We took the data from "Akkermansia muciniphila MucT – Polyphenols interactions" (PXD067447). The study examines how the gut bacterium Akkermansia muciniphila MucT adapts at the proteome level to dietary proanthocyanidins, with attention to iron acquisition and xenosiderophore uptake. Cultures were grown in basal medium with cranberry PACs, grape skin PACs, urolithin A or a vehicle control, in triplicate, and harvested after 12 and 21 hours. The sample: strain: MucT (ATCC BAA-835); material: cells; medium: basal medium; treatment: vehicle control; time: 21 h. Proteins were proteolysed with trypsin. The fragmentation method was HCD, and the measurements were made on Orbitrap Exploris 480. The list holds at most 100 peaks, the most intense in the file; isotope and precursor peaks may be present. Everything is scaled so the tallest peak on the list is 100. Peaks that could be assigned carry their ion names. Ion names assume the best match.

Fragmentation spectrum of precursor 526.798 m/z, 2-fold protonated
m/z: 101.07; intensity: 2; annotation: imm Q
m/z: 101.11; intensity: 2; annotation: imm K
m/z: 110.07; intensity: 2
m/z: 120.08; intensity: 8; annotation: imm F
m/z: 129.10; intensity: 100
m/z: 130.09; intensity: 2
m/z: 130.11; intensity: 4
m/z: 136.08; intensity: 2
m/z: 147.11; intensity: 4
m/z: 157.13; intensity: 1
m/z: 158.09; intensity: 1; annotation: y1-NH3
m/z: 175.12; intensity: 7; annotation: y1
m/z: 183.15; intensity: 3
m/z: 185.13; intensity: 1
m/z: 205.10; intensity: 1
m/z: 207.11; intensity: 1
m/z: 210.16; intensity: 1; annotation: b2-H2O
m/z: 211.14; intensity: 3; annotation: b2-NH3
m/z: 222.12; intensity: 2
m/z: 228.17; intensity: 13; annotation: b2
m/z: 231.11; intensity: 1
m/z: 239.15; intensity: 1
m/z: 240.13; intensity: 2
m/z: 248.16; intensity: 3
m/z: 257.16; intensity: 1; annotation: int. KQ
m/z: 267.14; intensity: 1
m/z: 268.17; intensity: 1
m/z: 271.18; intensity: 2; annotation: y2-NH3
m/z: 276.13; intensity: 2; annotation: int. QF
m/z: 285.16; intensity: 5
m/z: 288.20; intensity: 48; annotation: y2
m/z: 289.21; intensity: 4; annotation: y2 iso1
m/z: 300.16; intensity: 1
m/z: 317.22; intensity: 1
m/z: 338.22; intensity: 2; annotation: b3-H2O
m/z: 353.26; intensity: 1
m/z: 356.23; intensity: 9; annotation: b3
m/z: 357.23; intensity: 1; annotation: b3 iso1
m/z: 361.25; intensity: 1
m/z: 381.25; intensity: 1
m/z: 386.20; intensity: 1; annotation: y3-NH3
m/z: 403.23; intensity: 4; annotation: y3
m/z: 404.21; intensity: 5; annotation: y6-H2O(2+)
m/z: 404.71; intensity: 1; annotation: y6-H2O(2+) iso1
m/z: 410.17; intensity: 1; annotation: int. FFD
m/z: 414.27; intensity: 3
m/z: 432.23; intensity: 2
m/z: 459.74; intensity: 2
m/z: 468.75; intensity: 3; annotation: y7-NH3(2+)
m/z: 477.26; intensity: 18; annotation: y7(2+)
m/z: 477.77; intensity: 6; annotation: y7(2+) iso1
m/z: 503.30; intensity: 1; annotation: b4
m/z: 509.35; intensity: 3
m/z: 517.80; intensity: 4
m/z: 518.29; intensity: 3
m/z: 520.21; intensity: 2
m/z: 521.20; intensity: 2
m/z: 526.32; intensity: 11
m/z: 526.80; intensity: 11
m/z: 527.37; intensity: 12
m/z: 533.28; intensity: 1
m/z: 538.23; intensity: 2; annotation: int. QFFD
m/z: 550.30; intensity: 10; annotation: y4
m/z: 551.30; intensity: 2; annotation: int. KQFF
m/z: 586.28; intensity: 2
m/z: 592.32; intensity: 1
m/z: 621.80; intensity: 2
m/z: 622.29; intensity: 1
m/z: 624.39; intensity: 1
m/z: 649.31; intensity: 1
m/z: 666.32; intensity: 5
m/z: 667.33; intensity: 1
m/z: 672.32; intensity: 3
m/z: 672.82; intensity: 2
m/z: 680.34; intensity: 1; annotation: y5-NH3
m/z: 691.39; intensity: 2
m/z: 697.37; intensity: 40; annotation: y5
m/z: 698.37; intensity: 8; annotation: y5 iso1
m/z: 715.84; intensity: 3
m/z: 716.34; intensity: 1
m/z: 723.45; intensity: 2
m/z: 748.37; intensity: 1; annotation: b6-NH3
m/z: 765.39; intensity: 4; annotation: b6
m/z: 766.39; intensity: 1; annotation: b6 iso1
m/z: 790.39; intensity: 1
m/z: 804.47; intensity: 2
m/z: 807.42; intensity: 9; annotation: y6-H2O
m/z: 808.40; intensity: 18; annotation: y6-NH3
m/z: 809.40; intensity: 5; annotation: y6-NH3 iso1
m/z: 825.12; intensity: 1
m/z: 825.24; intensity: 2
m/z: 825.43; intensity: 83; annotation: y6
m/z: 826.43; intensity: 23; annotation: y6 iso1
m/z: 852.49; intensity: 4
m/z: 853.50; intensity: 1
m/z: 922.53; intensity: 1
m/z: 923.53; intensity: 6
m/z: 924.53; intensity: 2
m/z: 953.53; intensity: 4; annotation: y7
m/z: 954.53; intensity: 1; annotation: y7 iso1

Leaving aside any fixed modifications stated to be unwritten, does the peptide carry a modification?
No, none.

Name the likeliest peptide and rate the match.
VKQFFDLR
Estimated confidence: 99%
Other possibilities: n/a